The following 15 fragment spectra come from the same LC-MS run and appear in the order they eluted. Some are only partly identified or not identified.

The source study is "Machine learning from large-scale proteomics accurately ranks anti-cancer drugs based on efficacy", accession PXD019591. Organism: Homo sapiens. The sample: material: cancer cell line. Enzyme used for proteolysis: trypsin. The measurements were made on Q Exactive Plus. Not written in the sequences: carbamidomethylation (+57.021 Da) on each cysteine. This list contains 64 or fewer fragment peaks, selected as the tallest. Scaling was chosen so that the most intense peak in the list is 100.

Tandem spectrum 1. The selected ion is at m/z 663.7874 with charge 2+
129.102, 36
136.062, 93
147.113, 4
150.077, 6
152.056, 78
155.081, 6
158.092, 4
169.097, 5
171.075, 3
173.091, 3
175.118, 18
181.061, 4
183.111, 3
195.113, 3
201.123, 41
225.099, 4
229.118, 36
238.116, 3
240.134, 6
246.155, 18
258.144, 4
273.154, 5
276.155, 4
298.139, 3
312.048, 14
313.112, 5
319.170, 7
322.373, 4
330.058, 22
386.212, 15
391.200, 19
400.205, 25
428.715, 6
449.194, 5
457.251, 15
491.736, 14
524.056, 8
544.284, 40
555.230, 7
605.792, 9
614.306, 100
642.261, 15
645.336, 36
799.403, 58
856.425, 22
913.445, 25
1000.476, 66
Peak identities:
175.118: y1
246.155: y2
555.230: y5
642.261: y6
449.194: y9++
229.118: b2
158.092: y1-NH3
386.212: y4-H3PO4
457.251: y5-H3PO4
544.284: y6-H3PO4
645.336: y7-H3PO4
799.403: y9-H3PO4
400.205: y9-H3PO4++
856.425: y10-H3PO4
428.715: y10-H3PO4++
913.445: y11-H3PO4
1000.476: y12-H3PO4
298.139: b3-H2O
201.123: a2
155.081: internal-GP
Shortlist:
  VESGGPGTSAAS(ph)AR, confident
Formula: C49H84N17O24P
Monoisotopic mass: 1325.5613 Da
Precursor error: -0.8 ppm
Explained intensity: 50%
Bond coverage: 6 of 13
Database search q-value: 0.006
Taxon: Homo sapiens

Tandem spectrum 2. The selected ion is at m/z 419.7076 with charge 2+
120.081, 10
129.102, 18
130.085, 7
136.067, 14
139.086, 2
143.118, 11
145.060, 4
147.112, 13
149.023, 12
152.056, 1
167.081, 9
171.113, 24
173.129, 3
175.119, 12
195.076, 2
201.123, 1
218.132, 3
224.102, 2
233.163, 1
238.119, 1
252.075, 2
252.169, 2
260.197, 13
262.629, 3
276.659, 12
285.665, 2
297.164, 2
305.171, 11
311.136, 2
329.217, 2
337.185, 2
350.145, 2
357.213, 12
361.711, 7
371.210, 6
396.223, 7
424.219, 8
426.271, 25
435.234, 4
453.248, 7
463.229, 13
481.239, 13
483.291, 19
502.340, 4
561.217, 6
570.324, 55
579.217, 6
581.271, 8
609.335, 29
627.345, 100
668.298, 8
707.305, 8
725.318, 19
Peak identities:
147.112: y1
260.197: y2
262.629: y4++
581.271: y5
668.298: y6
725.318: y7
171.113: b2
579.217: b6
129.102: y1-H2O
130.085: y1-NH3
329.217: y3-H3PO4
426.271: y4-H3PO4
483.291: y5-H3PO4
570.324: y6-H3PO4
285.665: y6-H3PO4++
627.345: y7-H3PO4
707.305: y7-H2O
481.239: b6-H3PO4
143.118: a2
145.060: internal-GS
Shortlist:
  LGSGPS(ph)IK, confident
Formula: C33H60N9O14P
Monoisotopic mass: 837.3997 Da
Precursor error: +1.1 ppm
Explained intensity: 63%
Bond coverage: 6 of 7
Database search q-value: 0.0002

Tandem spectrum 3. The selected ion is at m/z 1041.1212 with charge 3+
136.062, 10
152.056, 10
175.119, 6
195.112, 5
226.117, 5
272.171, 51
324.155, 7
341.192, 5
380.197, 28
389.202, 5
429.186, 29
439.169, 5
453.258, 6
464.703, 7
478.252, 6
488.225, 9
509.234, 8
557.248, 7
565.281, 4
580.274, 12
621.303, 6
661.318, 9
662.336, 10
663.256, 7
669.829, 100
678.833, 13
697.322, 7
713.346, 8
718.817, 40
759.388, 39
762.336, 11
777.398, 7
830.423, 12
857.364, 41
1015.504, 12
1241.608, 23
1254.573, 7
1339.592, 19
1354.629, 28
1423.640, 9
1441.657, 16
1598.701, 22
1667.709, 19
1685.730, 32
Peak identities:
175.119: y1
272.171: y2
439.169: y3
663.256: y5
857.364: y7
429.186: y7++
464.703: y8++
557.248: y10++
1339.592: y12
718.817: y13++
762.336: y14++
697.322: b6
1354.629: b13
1598.701: b15
1685.730: b16
341.192: y3-H3PO4
478.252: y4-H3PO4
565.281: y5-H3PO4
662.336: y6-H3PO4
759.388: y7-H3PO4
380.197: y7-H3PO4++
830.423: y8-H3PO4
1015.504: y10-H3PO4
1241.608: y12-H3PO4
621.303: y12-H3PO4++
669.829: y13-H3PO4++
713.346: y14-H3PO4++
1667.709: b16-H2O
195.112: internal-PP
226.117: internal-PQ
324.155: internal-PPE
453.258: internal-PQAR
509.234: internal-PPEGQ
580.274: internal-PPEGQA
Shortlist:
  EDPQARPLEGSSSEDSPPEGQAPPSHS(ph)PR, confident
Formula: C125H194N39O53P
Monoisotopic mass: 3120.3422 Da
Precursor error: -0.1 ppm
Explained intensity: 87%
Bond coverage: 12 of 28
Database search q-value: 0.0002
Taxon: Homo sapiens

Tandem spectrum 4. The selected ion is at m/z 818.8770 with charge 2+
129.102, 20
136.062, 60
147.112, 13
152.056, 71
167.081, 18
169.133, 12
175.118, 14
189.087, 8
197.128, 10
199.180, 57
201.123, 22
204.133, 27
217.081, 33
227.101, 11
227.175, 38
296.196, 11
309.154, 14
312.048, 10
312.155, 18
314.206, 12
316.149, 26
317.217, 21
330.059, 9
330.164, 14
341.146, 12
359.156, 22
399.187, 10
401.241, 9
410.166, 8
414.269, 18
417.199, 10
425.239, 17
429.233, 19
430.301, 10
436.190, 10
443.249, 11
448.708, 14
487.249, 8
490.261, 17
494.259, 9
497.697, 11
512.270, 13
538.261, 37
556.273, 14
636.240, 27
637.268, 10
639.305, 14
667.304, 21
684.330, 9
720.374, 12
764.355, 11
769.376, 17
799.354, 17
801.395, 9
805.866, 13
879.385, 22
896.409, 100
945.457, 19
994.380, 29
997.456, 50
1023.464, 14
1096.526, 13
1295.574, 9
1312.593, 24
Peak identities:
359.156: y3
487.249: y4
994.380: y8
497.697: y8++
227.175: b2
314.206: b3
443.249: b4
341.146: y3-H2O
556.273: y5-H3PO4
636.240: y5-H2O
684.330: y6-H3PO4
799.354: y7-H3PO4
896.409: y8-H3PO4
448.708: y8-H3PO4++
997.456: y9-H3PO4
1096.526: y10-H3PO4
1312.593: y12-H3PO4
296.196: b3-H2O
425.239: b4-H2O
199.180: a2
312.155: internal-LSE-H2O
316.149: internal-SEV
330.164: internal-LSE
417.199: internal-SEVT
429.233: internal-LSEV
Shortlist:
  ILSEVTPDQS(ph)KPEN, confident
Formula: C66H110N17O29P
Monoisotopic mass: 1635.7393 Da
Precursor error: +0.1 ppm
Explained intensity: 46%
Bond coverage: 6 of 13
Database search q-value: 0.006
Taxon: Homo sapiens

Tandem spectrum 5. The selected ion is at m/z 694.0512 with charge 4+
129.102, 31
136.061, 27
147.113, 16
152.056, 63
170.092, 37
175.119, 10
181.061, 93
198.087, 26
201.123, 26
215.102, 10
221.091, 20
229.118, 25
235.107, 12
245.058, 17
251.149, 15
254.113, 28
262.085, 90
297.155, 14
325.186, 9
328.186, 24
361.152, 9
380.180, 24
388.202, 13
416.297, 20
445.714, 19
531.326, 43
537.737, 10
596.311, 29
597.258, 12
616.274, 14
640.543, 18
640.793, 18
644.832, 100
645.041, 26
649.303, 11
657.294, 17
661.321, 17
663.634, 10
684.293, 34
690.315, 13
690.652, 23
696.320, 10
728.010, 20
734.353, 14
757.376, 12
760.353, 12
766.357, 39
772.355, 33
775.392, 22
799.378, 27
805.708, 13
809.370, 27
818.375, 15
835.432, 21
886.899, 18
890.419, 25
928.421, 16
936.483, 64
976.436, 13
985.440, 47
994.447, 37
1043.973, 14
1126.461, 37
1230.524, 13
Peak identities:
147.113: y1
416.297: y3
531.326: y4
775.392: y6
388.202: y6++
890.419: y7
445.714: y7++
262.085: b2
361.152: b3
129.102: y1-H2O
757.376: y6-H2O
537.737: y9-H3PO4++
818.375: y14-H3PO4++
886.899: y15-H3PO4++
994.447: y17-H3PO4++
1043.973: y18-H3PO4++
198.087: b2-CH4SO
245.058: b2-NH3
297.155: b3-CH4SO
328.186: internal-VDL
Shortlist:
  NM(ox)VDLVNTHHLHSSS(ph)DDEDDRLK, leaning
  NM(ox)VDLVNTHHLHS(ph)SSDDEDDRLK, doubtful
  NM(ox)VDLVNTHHLHSS(ph)SDDEDDRLK, doubtful
Taxon: Homo sapiens

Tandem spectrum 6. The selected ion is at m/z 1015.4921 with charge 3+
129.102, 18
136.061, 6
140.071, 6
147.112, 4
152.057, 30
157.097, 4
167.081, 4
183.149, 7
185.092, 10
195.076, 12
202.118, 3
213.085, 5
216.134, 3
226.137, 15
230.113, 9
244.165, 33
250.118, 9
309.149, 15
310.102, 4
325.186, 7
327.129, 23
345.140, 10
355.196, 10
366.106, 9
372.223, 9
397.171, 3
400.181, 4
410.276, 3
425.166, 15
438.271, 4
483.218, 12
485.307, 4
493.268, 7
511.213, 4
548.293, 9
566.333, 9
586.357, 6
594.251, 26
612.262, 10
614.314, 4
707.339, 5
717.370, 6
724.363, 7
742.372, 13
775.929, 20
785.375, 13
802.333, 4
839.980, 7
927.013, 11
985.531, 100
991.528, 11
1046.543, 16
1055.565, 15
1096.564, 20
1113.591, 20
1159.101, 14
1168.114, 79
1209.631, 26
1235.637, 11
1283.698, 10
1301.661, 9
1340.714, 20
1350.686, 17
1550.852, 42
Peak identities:
147.112: y1
244.165: y2
372.223: y3
485.307: y4
586.357: y5
985.531: y9
493.268: y9++
1113.591: y10
1283.698: y12
1340.714: y13
1550.852: y15
775.929: y15++
839.980: y16++
927.013: y18++
991.528: y19++
1055.565: y20++
1168.114: y22++
230.113: b2
345.140: b3
129.102: y1-H2O
355.196: y3-NH3
1096.564: y10-NH3
548.293: y10-H2O++
1046.543: y20-H2O++
1159.101: y22-H2O++
213.085: b2-NH3
327.129: b3-H2O
425.166: b4-NH3
511.213: b5-H2O
612.262: b6-H3PO4
202.118: a2
157.097: internal-PS-CO
167.081: internal-PS-H2O
185.092: internal-PS
216.134: internal-SK
325.186: internal-PLGG
366.106: internal-PST(ph)
400.181: internal-QPSS
438.271: internal-PLGGI
483.218: internal-PQQE
566.333: internal-PLGGIQ
614.314: internal-PSSQTI
Shortlist:
  QTDPST(ph)PQQESSKPLGGIQPSSQTIQPK, fairly confident
  QTDPS(ph)TPQQESSKPLGGIQPSSQTIQPK, doubtful
Formula: C125H207N36O50P
Monoisotopic mass: 3043.4499 Da
Precursor error: +1.5 ppm
Explained intensity: 72%
Bond coverage: 17 of 27
Taxon: Homo sapiens

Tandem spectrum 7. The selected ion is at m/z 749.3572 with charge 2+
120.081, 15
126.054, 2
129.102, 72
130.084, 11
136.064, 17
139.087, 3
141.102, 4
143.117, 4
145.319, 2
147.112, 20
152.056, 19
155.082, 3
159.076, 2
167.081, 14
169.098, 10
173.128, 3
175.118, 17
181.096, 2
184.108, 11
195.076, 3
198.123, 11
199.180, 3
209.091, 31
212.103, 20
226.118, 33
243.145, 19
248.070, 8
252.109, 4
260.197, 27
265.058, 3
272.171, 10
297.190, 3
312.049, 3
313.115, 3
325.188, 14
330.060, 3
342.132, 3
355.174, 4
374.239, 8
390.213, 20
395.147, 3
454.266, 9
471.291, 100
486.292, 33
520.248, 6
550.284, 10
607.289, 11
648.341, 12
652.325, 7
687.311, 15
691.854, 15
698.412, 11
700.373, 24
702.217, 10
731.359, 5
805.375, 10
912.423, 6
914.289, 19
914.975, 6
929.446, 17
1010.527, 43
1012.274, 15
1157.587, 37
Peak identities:
147.112: y1
260.197: y2
374.239: y3
471.291: y4
698.412: y6
243.145: b2
390.213: b3
129.102: y1-H2O
454.266: y4-NH3
1010.527: y10-H3PO4
1157.587: y11-H3PO4
226.118: b2-NH3
929.446: b9-H3PO4
700.373: precursor-H3PO4++
184.108: internal-PN-CO
212.103: internal-PN
325.188: internal-NIP
120.081: immonium F
Shortlist:
  NKFGS(ph)ADNIPNLK, confident
Formula: C62H101N18O23P
Monoisotopic mass: 1496.7025 Da
Precursor error: -1.7 ppm
Explained intensity: 57%
Bond coverage: 7 of 12
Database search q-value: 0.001
Taxon: Homo sapiens

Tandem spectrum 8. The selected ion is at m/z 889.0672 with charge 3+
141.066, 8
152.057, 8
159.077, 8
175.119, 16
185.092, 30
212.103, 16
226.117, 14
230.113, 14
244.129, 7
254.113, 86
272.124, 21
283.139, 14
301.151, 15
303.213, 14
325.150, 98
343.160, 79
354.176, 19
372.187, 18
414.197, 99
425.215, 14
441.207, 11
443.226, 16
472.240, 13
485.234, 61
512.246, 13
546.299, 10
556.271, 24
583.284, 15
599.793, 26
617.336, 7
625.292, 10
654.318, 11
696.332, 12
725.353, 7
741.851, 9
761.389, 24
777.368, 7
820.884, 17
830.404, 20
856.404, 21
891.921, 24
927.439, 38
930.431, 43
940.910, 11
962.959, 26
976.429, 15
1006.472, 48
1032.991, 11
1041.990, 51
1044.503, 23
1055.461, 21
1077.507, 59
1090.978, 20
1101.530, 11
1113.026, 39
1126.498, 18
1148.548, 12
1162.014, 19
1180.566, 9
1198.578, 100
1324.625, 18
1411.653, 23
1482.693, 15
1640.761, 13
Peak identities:
175.119: y1
303.213: y2
546.299: y5
617.336: y6
761.389: y8
1044.503: y11
1101.530: y12
1198.578: y13
599.793: y13++
940.910: y21++
976.429: y22++
1055.461: y24++
1090.978: y25++
1126.498: y26++
1162.014: y27++
185.092: b2
272.124: b3
343.160: b4
414.197: b5
485.234: b6
556.271: b7
930.431: y10-NH3
1180.566: y13-H2O
1324.625: y15-H3PO4
1411.653: y16-H3PO4
1482.693: y17-H3PO4
741.851: y17-H3PO4++
777.368: y18-H3PO4++
1640.761: y19-H3PO4
820.884: y19-H3PO4++
891.921: y21-H3PO4++
962.959: y23-H3PO4++
1006.472: y24-H3PO4++
1041.990: y25-H3PO4++
1077.507: y26-H3PO4++
1113.026: y27-H3PO4++
1148.548: y28-H3PO4++
254.113: b3-H2O
325.150: b4-H2O
625.292: b8-H2O
696.332: b9-H2O
244.129: a3
141.066: internal-AS-H2O
159.077: internal-AS
212.103: internal-GPG
230.113: internal-ASA
301.151: internal-ASAA
372.187: internal-GGEK
Shortlist:
  (ac)-AASAAAASAAAASAASGS(ph)PGPGEGSAGGEKR, fairly confident
Formula: C103H170N35O46P
Monoisotopic mass: 2664.1777 Da
Precursor error: +0.8 ppm
Explained intensity: 85%
Bond coverage: 16 of 30
Taxon: Homo sapiens

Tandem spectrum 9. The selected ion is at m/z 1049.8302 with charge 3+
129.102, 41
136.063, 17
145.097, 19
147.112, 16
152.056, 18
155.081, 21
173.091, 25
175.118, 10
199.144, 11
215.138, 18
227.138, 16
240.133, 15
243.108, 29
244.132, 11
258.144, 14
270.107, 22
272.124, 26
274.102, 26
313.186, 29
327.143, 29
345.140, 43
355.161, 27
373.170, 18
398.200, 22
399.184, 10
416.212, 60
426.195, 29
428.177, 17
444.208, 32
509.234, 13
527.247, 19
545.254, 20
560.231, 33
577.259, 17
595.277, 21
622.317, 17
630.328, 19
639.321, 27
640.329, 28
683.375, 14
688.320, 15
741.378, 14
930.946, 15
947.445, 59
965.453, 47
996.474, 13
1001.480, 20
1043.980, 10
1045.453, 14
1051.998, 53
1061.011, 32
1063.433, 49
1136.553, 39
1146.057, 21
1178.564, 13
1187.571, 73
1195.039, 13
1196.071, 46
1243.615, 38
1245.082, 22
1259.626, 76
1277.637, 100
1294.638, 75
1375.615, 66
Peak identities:
147.112: y1
1063.433: y9
1375.615: y12
688.320: y12++
1195.039: y22++
173.091: b2
345.140: b4
444.208: b5
545.254: b6
1178.564: b24++
129.102: y1-H2O
258.144: y2-H2O
595.277: y5-H3PO4
965.453: y9-H3PO4
1277.637: y12-H3PO4
639.321: y12-H3PO4++
1043.980: y19-H2O++
1061.011: y20-H3PO4++
1146.057: y22-H3PO4++
155.081: b2-H2O
270.107: b3-H2O
426.195: b5-H2O
527.247: b6-H2O
640.329: b7-H2O
741.378: b8-H2O
145.097: a2
416.212: a5
272.124: internal-DGV
274.102: internal-TDG
313.186: internal-PSK
373.170: internal-TDGV
Shortlist:
  ATDGVTLTGINQTGDQSLPSKPSSVS(ph)SYEK, tentative
  ATDGVTLTGINQTGDQSLPSKPSSVSS(ph)YEK, doubtful
  ATDGVTLTGINQTGDQSLPSKPSS(ph)VSSYEK, doubtful
Taxon: Homo sapiens

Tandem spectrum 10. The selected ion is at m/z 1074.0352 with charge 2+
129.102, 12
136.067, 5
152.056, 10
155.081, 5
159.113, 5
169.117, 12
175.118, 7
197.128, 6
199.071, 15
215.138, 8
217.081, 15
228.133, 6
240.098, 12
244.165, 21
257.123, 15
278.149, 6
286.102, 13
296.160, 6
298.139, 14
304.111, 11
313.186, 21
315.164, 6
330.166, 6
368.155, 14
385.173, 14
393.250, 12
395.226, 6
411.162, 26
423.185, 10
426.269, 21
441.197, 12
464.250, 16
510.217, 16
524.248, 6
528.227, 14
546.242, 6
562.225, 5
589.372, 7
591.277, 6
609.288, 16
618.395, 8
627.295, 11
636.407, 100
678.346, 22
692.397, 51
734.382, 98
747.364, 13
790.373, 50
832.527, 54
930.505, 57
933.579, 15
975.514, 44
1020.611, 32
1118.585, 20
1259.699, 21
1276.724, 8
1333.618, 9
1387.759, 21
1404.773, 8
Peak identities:
244.165: y2
411.162: y3
524.248: y4
734.382: y6
930.505: y8
1118.585: y10
330.166: b3
546.242: b5
129.102: y1-H2O
313.186: y3-H3PO4
426.269: y4-H3PO4
636.407: y6-H3PO4
832.527: y8-H3PO4
933.579: y9-H3PO4
1020.611: y10-H3PO4
1276.724: y12-H3PO4
1404.773: y13-H3PO4
441.197: b4-H2O
528.227: b5-H2O
627.295: b6-H2O
215.138: a2
197.128: internal-PV
199.071: internal-SE-H2O
217.081: internal-SE
228.133: internal-VQ
257.123: internal-QQ
286.102: internal-SES-H2O
304.111: internal-SES
315.164: internal-SVQ
395.226: internal-TPVP
Shortlist:
  ELSESVQQQSTPVPLIS(ph)PK, confident
Formula: C90H152N23O35P
Monoisotopic mass: 2146.0559 Da
Precursor error: -0.0 ppm
Explained intensity: 60%
Bond coverage: 8 of 18
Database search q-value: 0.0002
Taxon: Homo sapiens

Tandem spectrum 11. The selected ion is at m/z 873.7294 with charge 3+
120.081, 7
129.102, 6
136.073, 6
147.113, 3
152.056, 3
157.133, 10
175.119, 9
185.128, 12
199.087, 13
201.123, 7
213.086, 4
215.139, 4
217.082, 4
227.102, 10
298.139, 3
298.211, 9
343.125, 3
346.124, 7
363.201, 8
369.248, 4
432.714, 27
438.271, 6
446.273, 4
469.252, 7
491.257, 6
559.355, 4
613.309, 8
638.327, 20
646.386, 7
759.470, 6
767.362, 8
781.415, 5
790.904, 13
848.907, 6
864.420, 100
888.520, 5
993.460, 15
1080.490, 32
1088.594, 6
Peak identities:
175.119: y1
363.201: y3
491.257: y4
638.327: y5
767.362: y6
864.420: y7
432.714: y7++
993.460: y8
1080.490: y9
185.128: b2
298.211: b3
369.248: b4
438.271: b5-H3PO4
157.133: a2
201.123: internal-SI
217.082: internal-ES
227.102: internal-EP
346.124: internal-TED
120.081: immonium F
Shortlist:
  AILAS(ph)ESSIETEDLSEPEFQSTR, doubtful
  AILASESS(ph)IETEDLSEPEFQSTR, doubtful
  AILASES(ph)SIETEDLSEPEFQSTR, doubtful
  AILASESSIET(ph)EDLSEPEFQSTR, doubtful
Taxon: Homo sapiens

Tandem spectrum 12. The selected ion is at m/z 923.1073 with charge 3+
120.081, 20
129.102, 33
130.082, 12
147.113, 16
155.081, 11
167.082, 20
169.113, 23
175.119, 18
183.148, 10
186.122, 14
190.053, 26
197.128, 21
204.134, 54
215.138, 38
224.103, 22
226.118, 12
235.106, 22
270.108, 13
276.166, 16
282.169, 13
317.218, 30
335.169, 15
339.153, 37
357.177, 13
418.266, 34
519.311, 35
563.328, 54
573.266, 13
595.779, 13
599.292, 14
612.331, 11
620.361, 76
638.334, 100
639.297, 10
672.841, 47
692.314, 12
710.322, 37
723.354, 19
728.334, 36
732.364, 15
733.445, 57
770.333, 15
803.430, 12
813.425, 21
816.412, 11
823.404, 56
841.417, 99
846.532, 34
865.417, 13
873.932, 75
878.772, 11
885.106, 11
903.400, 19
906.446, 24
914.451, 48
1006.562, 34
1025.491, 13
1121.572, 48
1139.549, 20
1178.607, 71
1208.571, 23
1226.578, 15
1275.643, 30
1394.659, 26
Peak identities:
147.113: y1
204.134: y2
317.218: y3
418.266: y4
519.311: y5
620.361: y6
733.445: y7
846.532: y8
1006.562: y9
1178.607: y11
638.334: y12++
357.177: b3
728.334: b6
841.417: b7
1139.549: b10
1226.578: b11
129.102: y1-H2O
186.122: y2-H2O
672.841: y13-H3PO4++
573.266: b5-H2O
710.322: b6-H2O
823.404: b7-H2O
1208.571: b11-H2O
1394.659: b13-H3PO4
215.138: a2
813.425: a7
155.081: internal-PG
235.106: internal-FS
270.108: internal-PGD
120.081: immonium F
Shortlist:
  ELNFSHLPSNSVS(ph)PGDCLLTTTLGK, confident
Formula: C116H188N31O43PS
Monoisotopic mass: 2766.2936 Da
Precursor error: +2.4 ppm
Explained intensity: 60%
Bond coverage: 16 of 24
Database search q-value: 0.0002
Taxon: Homo sapiens

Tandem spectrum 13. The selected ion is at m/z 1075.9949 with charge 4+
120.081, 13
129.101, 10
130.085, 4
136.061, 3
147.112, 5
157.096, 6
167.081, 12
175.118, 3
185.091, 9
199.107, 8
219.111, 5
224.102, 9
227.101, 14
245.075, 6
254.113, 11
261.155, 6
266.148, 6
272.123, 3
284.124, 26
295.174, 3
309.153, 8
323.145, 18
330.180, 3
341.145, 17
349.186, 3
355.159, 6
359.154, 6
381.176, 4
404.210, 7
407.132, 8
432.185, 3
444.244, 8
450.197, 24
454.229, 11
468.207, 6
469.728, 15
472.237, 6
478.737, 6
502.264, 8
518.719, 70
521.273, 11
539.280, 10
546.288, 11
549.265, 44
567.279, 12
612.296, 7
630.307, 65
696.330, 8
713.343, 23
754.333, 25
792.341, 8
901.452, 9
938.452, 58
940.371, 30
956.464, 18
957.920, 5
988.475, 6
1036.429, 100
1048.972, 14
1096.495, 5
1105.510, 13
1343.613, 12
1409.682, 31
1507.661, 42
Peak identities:
147.112: y1
404.210: y3
630.307: y5
1036.429: y8
518.719: y8++
1507.661: y13
754.333: y13++
219.111: b2
901.452: b8
1343.613: b13
957.920: b18++
129.101: y1-H2O
130.085: y1-NH3
612.296: y5-H2O
713.343: y6-H3PO4
938.452: y8-H3PO4
469.728: y8-H3PO4++
1409.682: y13-H3PO4
988.475: y19-H3PO4++
502.264: b5-H2O
1048.972: b20-H2O++
1105.510: b21-H2O++
157.096: internal-PS-CO
167.081: internal-PS-H2O
185.091: internal-PS
199.107: internal-PT
227.101: internal-PE
245.075: internal-ED
254.113: internal-PSS-H2O
272.123: internal-PSS
284.124: internal-PEG
355.159: internal-PEQ
359.154: internal-PSSS
381.176: internal-PEGP
407.132: internal-PQT(ph)
468.207: internal-PEGPS
472.237: internal-PSSSL
120.081: immonium F
Shortlist:
  FATSLPHFPGCAGPTEDELSLPEGPSVPSSSLPQT(ph)PEQEK, fairly confident
Formula: C185H283N46O68PS
Monoisotopic mass: 4299.9559 Da
Precursor error: -1.3 ppm
Explained intensity: 70%
Bond coverage: 9 of 39
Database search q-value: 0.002
Taxon: Homo sapiens

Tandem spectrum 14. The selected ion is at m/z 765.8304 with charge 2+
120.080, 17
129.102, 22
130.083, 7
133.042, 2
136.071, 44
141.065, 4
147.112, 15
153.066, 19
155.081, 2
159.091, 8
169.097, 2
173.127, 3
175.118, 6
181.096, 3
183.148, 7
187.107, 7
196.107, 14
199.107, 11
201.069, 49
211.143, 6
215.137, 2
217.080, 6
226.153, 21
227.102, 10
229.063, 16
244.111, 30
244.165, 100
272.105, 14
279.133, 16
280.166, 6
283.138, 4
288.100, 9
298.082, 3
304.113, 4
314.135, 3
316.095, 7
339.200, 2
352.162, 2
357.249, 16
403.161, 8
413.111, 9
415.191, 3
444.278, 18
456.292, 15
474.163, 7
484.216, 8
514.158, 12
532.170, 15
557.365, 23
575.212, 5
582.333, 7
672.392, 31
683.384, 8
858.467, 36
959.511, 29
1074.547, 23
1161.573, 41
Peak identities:
147.112: y1
244.165: y2
357.249: y3
444.278: y4
557.365: y5
672.392: y6
858.467: y7
959.511: y8
1074.547: y9
1161.573: y10
129.102: y1-H2O
226.153: y2-H2O
141.065: b2-H3PO4
272.105: b3-H3PO4
474.163: b5-H3PO4
575.212: b6-H3PO4
183.148: internal-LP-CO
211.143: internal-LP
217.080: internal-DT
304.113: internal-SDT
403.161: internal-DTW
159.091: immonium W
Shortlist:
  AS(ph)MSDTWDLSLPK, confident
Formula: C63H100N15O25PS
Monoisotopic mass: 1529.6473 Da
Precursor error: -0.7 ppm
Explained intensity: 54%
Bond coverage: 10 of 12
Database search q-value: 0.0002
Taxon: Homo sapiens

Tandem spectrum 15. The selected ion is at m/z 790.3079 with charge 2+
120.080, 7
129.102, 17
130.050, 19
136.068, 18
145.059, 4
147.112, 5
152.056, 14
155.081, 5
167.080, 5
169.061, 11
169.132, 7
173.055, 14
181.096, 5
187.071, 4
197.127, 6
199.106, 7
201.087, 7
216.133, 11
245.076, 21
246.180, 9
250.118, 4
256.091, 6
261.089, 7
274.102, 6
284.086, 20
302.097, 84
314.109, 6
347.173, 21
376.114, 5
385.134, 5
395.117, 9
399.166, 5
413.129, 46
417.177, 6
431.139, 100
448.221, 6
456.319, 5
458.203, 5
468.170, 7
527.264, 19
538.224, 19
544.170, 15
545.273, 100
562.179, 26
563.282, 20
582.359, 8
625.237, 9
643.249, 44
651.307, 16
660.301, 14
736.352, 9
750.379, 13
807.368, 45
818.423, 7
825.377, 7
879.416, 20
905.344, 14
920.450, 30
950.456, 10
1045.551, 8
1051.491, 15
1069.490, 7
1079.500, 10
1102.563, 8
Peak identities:
147.112: y1
314.109: y2
643.249: y5
905.344: y7
130.050: b1
187.071: b2
302.097: b3
431.139: b4
562.179: b5
129.102: y1-H2O
216.133: y2-H3PO4
347.173: y3-H3PO4
448.221: y4-H3PO4
545.273: y5-H3PO4
625.237: y5-H2O
660.301: y6-H3PO4
807.368: y7-H3PO4
920.450: y8-H3PO4
1051.491: y9-H3PO4
169.061: b2-H2O
284.086: b3-H2O
413.129: b4-H2O
544.170: b5-H2O
274.102: a3
145.059: internal-GD-CO
173.055: internal-GD
181.096: internal-PT-H2O
199.106: internal-PT
245.076: internal-DE
261.089: internal-EM
376.114: internal-DEM
120.080: immonium F
Shortlist:
  (ac)-SGDEMIFDPTMS(ph)K, confident
Formula: C63H99N14O27PS2
Monoisotopic mass: 1578.5983 Da
Precursor error: +1.9 ppm
Explained intensity: 71%
Bond coverage: 9 of 12
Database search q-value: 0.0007
Taxon: Homo sapiens